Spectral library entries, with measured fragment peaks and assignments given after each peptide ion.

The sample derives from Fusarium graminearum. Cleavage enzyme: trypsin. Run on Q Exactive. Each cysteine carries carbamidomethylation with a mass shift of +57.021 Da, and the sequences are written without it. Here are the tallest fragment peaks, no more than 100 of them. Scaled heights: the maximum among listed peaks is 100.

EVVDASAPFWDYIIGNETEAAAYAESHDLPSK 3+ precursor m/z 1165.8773
2495.10, 17.4 b23-H2O / 2117.02, 19.2 / 2004.98, 18.5 / 2002.92, 58.3 y19
1889.86, 100.0 y18 / 1871.83, 19.7 y18-H2O / 1718.78, 22.6 y16 / 1673.79, 16.7
1590.71, 19.7 / 1589.74, 43.1 y15 / 1560.71, 17.9 / 1488.70, 25.5 y14
1447.58, 16.6 / 1440.72, 15.5 / 1413.16, 85.4 / 1412.68, 38.4 y25²⁺
1359.65, 45.7 y13 / 1288.62, 31.2 y12 / 1218.55, 17.8 / 1217.57, 52.9 b11
1147.54, 26.7 / 1146.55, 60.9 y10 / 1001.97, 15.7 y19²⁺ / 983.48, 49.8 y9
935.46, 33.7 / 912.43, 18.9 y8 / 899.07, 17.1 / 822.39, 60.8 internal PFWDYI
816.35, 15.1 / 783.39, 22.8 y7 / 709.29, 54.8 internal PFWDY / 681.31, 17.9
673.32, 16.8 / 583.28, 26.2 b6-H2O / 573.25, 15.3 / 555.24, 22.8
546.24, 78.8 internal PFWD / 514.25, 26.5 b5 / 496.24, 15.4 b5-H2O / 484.20, 15.9
465.18, 14.7 internal WDY / 444.28, 18.0 y4 / 443.21, 14.7 b4 / 431.21, 20.4 internal PFW
425.20, 35.9 b4-H2O / 416.28, 11.9 / 415.18, 22.4 / 369.18, 27.2
355.16, 20.3 / 341.18, 14.0 / 332.20, 12.2 / 331.20, 54.1 y3
327.13, 22.4 / 310.18, 15.3 b3-H2O / 286.14, 13.7 internal VDA / 270.11, 18.0
256.09, 14.9 / 245.13, 23.2 internal PF / 243.21, 10.9
Confidence in the match: 99%

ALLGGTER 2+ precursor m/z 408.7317
632.34, 33.5 y6 / 615.31, 1.7 y6-NH3 / 519.25, 54.9 y5 / 502.23, 2.4 y5-NH3
501.24, 1.7 y5-H2O / 484.22, 1.3 / 462.23, 8.9 y4 / 405.21, 1.1 y3
327.13, 1.7 / 316.67, 2.5 y6²⁺ / 304.16, 1.4 y2 / 287.14, 1.5 y2-NH3
269.12, 1.7 / 253.19, 1.3 / 227.18, 1.4 internal LL / 199.18, 4.4 internal LL-CO
191.12, 2.2 / 185.13, 33.8 b2 / 175.12, 11.9 y1 / 171.11, 3.3 internal LG
158.09, 2.0 y1-NH3 / 157.13, 77.3 a2 / 147.11, 1.6 / 143.12, 1.5 internal LG-CO
136.08, 1.8 / 129.10, 1.8 / 120.08, 4.9 / 112.09, 1.3 imm R-NH3
110.07, 1.4 / 86.10, 100.0 imm L/I / 84.08, 1.5 / 72.08, 1.8
70.07, 3.5
Confidence in the match: 99%

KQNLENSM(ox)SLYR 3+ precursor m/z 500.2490
887.42, 19.7 / 885.41, 5.7 / 869.42, 2.9 / 860.41, 3.1
822.41, 4.8 y7-CH4SO / 816.41, 2.5 / 814.40, 3.2 b7 / 805.39, 2.7
800.39, 10.5 / 790.23, 2.1 / 788.36, 100.0 / 772.35, 4.6
771.33, 6.5 / 763.37, 3.8 / 727.37, 2.6 b6 / 708.37, 5.6 y6-CH4SO
691.30, 36.9 / 690.36, 2.5 / 685.35, 9.4 / 632.27, 3.0
631.30, 2.5 / 621.33, 5.0 y5-CH4SO / 613.33, 7.5 b5 / 596.30, 2.4 b5-NH3
594.25, 4.5 / 556.32, 11.0 / 545.29, 2.3 / 538.30, 32.4 y4
538.22, 2.4 / 528.37, 2.3 / 528.28, 2.1 / 521.28, 3.0 y4-NH3
520.29, 3.1 y4-H2O / 490.24, 3.0 / 484.29, 4.7 b4 / 467.26, 5.0 b4-NH3
461.56, 2.1 / 456.29, 3.6 / 451.27, 9.7 y3 / 443.21, 40.4
422.24, 2.3 / 399.20, 2.3 b7-NH3²⁺ / 394.68, 61.6 / 386.69, 2.3 y6²⁺
377.68, 2.2 y6-H2O²⁺ / 371.20, 3.0 b3 / 354.18, 2.5 b3-NH3 / 346.15, 19.5
345.68, 2.0 / 338.18, 18.6 y2 / 321.16, 5.5 y2-NH3 / 316.16, 1.9
311.17, 2.0 / 272.17, 7.0 / 266.60, 1.9 / 257.16, 2.4 b2
255.15, 3.8 / 240.13, 2.3 b2-NH3 / 239.15, 2.6 b2-H2O / 239.12, 2.2
235.12, 3.4 / 226.12, 2.8 / 226.08, 2.4 / 215.14, 2.1
211.14, 14.9 / 211.11, 1.9 / 201.12, 4.9 / 200.14, 2.0
195.11, 6.1 / 189.09, 2.3 / 187.14, 2.3 / 183.15, 25.8
183.11, 2.4 / 175.12, 18.6 y1 / 173.13, 6.8 / 171.08, 3.2
167.15, 1.9 / 167.12, 3.6 / 159.11, 7.2 / 158.09, 3.9 y1-NH3
155.12, 2.5 / 154.05, 3.3 / 147.11, 5.2 / 143.08, 2.2
142.59, 1.7 / 136.08, 9.3 imm Y / 130.09, 4.8 / 130.05, 2.8
129.10, 15.8 / 128.84, 2.1 / 126.06, 13.4 / 120.08, 6.6 b2-H2O²⁺
116.07, 2.4 / 115.12, 2.0 / 114.09, 1.8 / 110.07, 14.4
105.08, 2.3
Confidence in the match: 99%